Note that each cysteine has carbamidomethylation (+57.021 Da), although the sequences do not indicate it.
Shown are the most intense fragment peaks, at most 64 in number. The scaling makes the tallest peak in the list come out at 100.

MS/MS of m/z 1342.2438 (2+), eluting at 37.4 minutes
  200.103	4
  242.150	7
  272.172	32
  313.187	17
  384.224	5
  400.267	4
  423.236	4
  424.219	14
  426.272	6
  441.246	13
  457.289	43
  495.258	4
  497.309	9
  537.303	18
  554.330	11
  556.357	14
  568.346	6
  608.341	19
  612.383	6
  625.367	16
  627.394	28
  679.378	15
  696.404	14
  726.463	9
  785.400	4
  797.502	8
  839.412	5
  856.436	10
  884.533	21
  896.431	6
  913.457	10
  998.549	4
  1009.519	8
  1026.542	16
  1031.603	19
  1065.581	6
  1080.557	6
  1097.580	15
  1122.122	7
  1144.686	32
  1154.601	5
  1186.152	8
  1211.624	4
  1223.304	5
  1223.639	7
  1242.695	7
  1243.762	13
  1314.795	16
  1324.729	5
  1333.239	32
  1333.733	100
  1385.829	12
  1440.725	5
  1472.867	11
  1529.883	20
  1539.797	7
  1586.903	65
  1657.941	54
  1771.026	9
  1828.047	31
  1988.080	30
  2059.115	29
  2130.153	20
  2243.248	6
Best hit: QALQLAACGLAGGSAAVLFSAVAVGKPR
Reliability: 0.99
Other possibilities: -
Modified residues: only the fixed ones; Formula: C118H199N35O34S; Calculated mass: 2682.4639 Da; Precursor error: +3.4 ppm; Bonds covered: 25 of 27; From protein: Serine/threonine-protein phosphatase PGAM5, mitochondrial (PGAM5, Q96HS1); Residues: 5-32; Residues whose order the peaks leave open: Q1-A2, P27-R28
Annotated peaks: p-NH3^2 at 1333.733, y17 at 1586.903, y18 at 1657.941, y4 at 457.289, p-H2O^2 at 1333.239, y11 at 1144.686, y2 at 272.172, y20 at 1828.047, y21 at 1988.080, y22 at 2059.115, y6 at 627.394, y9 at 884.533, y23 at 2130.153, y16 at 1529.883, y10 at 1031.603, b6-NH3 at 608.341, b5-NH3 at 537.303, b3 at 313.187, b10 at 1026.542, y13 at 1314.795, b6 at 625.367, b11 at 1097.580, b7-NH3 at 679.378, b4-NH3 at 424.219, y5 at 556.357, b7 at 696.404, y12 at 1243.762, b4 at 441.246, y14 at 1385.829, b5 at 554.330, y15 at 1472.867, b9 at 913.457, b8 at 856.436, y7 at 726.463, y19 at 1771.026, y8 at 797.502, b10-NH3 at 1009.519, y25^2 at 1186.152, y26^2 at 1242.695, y24^2 at 1122.122, b17 at 1539.797, int LQ at 242.150, b11-NH3 at 1080.557, y24 at 2243.248, int ALQL at 426.272, b9-NH3 at 896.431, y23^2 at 1065.581, b12 at 1154.601, int QLAA at 384.224, b16 at 1440.725, b8-NH3 at 839.412, b4-H2O at 423.236, b2 at 200.103, y3 at 400.267, b13 at 1211.624, a10 at 998.549

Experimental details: Source organism: Homo sapiens. Proteins were cut into peptides with trypsin. For these spectra the fragmentation method was HCD.